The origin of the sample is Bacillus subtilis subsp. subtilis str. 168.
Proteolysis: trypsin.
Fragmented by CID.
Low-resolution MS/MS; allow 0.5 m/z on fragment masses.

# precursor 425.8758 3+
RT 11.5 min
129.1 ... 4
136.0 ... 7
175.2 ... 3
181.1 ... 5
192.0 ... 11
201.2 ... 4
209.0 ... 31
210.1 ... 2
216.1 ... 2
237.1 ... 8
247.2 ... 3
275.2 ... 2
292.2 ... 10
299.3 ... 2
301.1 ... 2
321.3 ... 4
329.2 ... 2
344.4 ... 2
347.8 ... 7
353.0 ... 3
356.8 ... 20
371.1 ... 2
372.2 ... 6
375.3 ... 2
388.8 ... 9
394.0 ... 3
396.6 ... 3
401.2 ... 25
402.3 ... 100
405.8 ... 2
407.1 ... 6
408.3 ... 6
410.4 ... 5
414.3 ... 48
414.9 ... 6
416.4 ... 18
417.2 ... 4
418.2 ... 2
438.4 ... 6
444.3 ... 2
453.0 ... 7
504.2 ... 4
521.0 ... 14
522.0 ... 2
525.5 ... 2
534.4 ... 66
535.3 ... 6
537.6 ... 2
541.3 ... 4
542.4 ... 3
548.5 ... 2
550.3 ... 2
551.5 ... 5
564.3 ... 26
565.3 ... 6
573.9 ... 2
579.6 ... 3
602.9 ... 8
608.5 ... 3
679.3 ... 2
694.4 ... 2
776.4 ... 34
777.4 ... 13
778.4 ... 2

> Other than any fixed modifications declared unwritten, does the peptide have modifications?
Negative.

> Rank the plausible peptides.
  AHYKPDYPER	0.99

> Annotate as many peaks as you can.
y9^3+ 402.3 | y8^2+ 534.4 | y6 776.4 | b2 209.0 | y4 564.3 | y3 401.2 | b6^2+ or y8^3+ 356.8 | y6 iso1 777.4 | y6^2+ 388.8 | y9^2+ 602.9 | Imm-Y 136.0 | y4 iso1 565.3 | b3 372.2 | a2 181.1 | y1 175.2 | y5 679.3

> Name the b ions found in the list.
b2 and b3.